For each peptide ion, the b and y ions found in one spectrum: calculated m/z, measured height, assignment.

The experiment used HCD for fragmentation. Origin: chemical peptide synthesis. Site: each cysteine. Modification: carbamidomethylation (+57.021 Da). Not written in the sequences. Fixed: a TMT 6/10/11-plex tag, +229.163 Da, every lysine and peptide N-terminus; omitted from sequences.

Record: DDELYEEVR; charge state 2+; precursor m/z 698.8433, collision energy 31
175.12 | 410 y1
274.19 | 1000 y2
345.20 | 160 b1
403.23 | 200 y3
460.22 | 340 b2
532.27 | 50 y4
589.27 | 200 b3
695.34 | 60 y5
702.35 | 320 b4
808.42 | 150 y6
865.41 | 250 b5
937.46 | 310 y7
994.46 | 360 b6
1052.49 | 160 y8
1123.50 | 890 b7
1222.57 | 170 b8

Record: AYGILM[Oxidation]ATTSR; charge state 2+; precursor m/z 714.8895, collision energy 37
175.12 | 600 y1
262.15 | 200 y2
301.21 | 830 b1
363.20 | 170 y3
464.27 | 370 b2
521.29 | 670 b3
535.28 | 260 y5
634.38 | 1000 b4
747.46 | 790 b5
795.40 | 40 y7
894.50 | 90 b6
965.53 | 70 b7
1066.58 | 30 b8
1128.57 | 40 y10
1167.63 | 30 b9
1254.66 | 20 b10

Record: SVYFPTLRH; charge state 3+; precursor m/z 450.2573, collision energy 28
156.08 | 40 y1
312.18 | 270 y5++
317.20 | 30 b1
385.72 | 20 y6++
416.27 | 330 b2
425.26 | 70 y3
526.31 | 190 y4
579.33 | 1000 b3
597.35 | 20 b8++
623.36 | 730 y5
726.40 | 240 b4
770.43 | 30 y6

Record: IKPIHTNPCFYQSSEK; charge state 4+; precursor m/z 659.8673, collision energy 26
296.68 | 40 y3++
340.19 | 50 y4++
350.76 | 20 b2++
376.28 | 290 y1
404.22 | 50 y5++
421.60 | 130 b7+++
453.96 | 60 b8+++
455.83 | 20 b4++
485.76 | 50 y6++
505.32 | 280 y2
507.30 | 450 b9+++
524.36 | 100 b5++
556.32 | 530 b10+++
574.88 | 70 b6++
592.35 | 490 y3
610.68 | 410 b11+++
631.90 | 700 b7++
653.36 | 660 b12+++
679.38 | 1000 y4
682.37 | 200 b13+++
687.83 | 130 y9++
700.51 | 20 b2
754.40 | 20 b15+++
760.44 | 220 b9++
807.44 | 360 y5
833.98 | 410 b10++
915.51 | 370 b11++
970.50 | 180 y6
979.54 | 110 b12++
1117.57 | 60 y7
1262.80 | 20 b7

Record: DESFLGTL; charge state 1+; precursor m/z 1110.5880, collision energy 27
345.20 | 180 b1
474.24 | 280 b2
561.27 | 290 b3
708.34 | 690 b4
821.42 | 1000 b5
878.45 | 420 b6
979.49 | 450 b7

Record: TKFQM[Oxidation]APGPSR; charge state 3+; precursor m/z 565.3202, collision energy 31
175.12 | 659 y1
257.14 | 118 y5++
331.22 | 118 b1
344.74 | 259 b2++
359.20 | 71 y3
416.23 | 71 y4
418.28 | 282 b3++
482.31 | 741 b4++
513.28 | 800 y5
555.82 | 471 b5++
584.32 | 306 y6
591.34 | 1000 b6++
639.87 | 35 b7++
668.38 | 518 b8++
682.37 | 141 y10++
760.42 | 341 b10++
963.60 | 47 b4
1006.48 | 59 y9
1181.68 | 35 b6

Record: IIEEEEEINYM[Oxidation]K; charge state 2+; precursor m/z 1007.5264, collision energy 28
343.25 | 1000 b1
376.28 | 333 y1
456.34 | 667 b2
585.38 | 333 b3
972.51 | 333 b6

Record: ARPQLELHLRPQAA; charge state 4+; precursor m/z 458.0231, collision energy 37
161.09 | 80 y2
229.16 | 30 b2++
277.68 | 20 b3++
301.21 | 40 b1
341.71 | 50 b4++
392.23 | 60 b8+++
396.73 | 80 y7++
398.26 | 80 b5++
453.27 | 30 y8++
462.78 | 1000 b6++
481.96 | 110 b10+++
514.31 | 100 b11+++
519.32 | 530 b7++
542.30 | 150 y5
554.36 | 20 b3
557.00 | 480 b12+++
580.68 | 30 b13+++
587.85 | 170 b8++
638.36 | 100 y11++
655.39 | 290 y6
792.45 | 40 y7
924.55 | 60 b6
1037.63 | 30 b7

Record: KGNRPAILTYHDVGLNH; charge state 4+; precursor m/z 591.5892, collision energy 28
156.08 | 1000 y1
270.12 | 154 y2
294.22 | 38 b1++
383.20 | 26 y3
396.19 | 179 y7++
399.26 | 26 b7+++
436.96 | 51 b8+++
440.23 | 141 y4
457.80 | 64 b4++
470.64 | 167 b9+++
477.73 | 26 y8++
524.99 | 128 b10+++
528.25 | 26 y9++
539.29 | 154 y5
570.68 | 256 b11+++
598.39 | 64 b7++
609.02 | 1000 b12+++
642.04 | 269 b13+++
654.32 | 192 y6
654.93 | 103 b8++
661.05 | 500 b14+++
698.75 | 115 b15+++
705.45 | 308 b9++
725.38 | 26 y13++
736.76 | 461 b16+++
786.98 | 359 b10++
791.38 | 51 y7
855.51 | 38 b11++
913.03 | 26 b12++